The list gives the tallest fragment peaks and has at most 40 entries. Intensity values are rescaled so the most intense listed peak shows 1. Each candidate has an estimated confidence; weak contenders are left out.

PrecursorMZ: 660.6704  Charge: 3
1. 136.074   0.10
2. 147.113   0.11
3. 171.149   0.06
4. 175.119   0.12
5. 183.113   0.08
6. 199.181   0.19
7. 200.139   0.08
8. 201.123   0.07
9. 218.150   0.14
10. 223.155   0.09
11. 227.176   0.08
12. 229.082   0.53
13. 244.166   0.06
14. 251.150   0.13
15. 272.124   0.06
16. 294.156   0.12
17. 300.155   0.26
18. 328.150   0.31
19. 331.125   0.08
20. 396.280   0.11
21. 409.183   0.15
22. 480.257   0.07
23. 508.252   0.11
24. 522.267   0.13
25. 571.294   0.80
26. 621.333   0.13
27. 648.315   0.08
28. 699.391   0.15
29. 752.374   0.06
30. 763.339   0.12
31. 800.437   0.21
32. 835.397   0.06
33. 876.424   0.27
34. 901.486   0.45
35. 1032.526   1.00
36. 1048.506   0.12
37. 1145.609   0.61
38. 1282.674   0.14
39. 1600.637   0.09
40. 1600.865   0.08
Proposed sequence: [Acetyl]-GEVVDGVHLMTTKPNQGR
Confidence: 99%
Mods: acetylation on the N-terminus
Molecular formula: C83H138N26O28S
Mass error: -0.0 ppm
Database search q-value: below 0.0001
Precursor neutral mass: 1978.989 Da
Residues the ladder does not order: G1-E2, V4-V7, P14-G17
Peak identities: 175.119 y1, 223.155 internal-HL-CO, 229.082 b2, 251.150 internal-HL, 272.124 internal-VDG, 294.156 internal-GVH, 300.155 a3, 328.150 b3, 409.183 internal-DGVH, 508.252 y9-NH3++, 571.294 y5, 699.391 y6, 800.437 y7, 835.397 b8, 901.486 y8, 1032.526 y9, 1145.609 y10, 1282.674 y11

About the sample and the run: Taxon: Schistosoma mansoni. Sample conditions: material: esophageal fragment; time: adult, 45 days after mouse infection. The peptides come from proteins digested with trypsin.